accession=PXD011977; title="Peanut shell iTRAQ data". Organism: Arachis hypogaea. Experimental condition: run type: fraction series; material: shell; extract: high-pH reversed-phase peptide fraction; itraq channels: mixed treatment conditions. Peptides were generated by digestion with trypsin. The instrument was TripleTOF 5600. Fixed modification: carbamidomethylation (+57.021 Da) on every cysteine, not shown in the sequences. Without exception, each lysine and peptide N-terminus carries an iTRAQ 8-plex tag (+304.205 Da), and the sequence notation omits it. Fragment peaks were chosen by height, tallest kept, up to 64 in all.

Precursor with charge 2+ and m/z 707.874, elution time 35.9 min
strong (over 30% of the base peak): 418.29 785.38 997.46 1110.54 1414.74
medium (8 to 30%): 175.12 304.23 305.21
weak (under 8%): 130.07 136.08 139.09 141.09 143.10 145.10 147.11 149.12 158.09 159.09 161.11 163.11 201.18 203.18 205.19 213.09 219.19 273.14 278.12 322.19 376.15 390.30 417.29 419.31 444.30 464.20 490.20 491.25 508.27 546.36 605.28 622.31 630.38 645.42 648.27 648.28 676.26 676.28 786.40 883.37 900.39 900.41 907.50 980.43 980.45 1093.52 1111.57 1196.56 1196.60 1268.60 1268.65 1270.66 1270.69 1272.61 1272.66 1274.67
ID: LPDYNWFR - 0.99
Elemental formula: C61[13C]7H95N16[15N]O16
Theoretical neutral mass: 1413.7348 Da
Bonds covered: 7 of 7
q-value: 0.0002
Residues whose order the peaks leave open: none
Marked peaks: 136.08 immonium Y, 158.09 y1-NH3, 159.09 immonium W, 175.12 y1, 213.09 PD internal, 278.12 YN internal, 322.19 y2, 376.15 PDY internal, 390.30 a1, 418.29 b1, 490.20 PDYN internal, 491.25 y3-NH3, 508.27 y3, 605.28 y4-NH3, 622.31 y4, 630.38 b3, 785.38 y5, 883.37 y6-NH3, 900.41 y6, 907.50 b5, 980.43 y7-NH3, 997.46 y7, 1414.74 p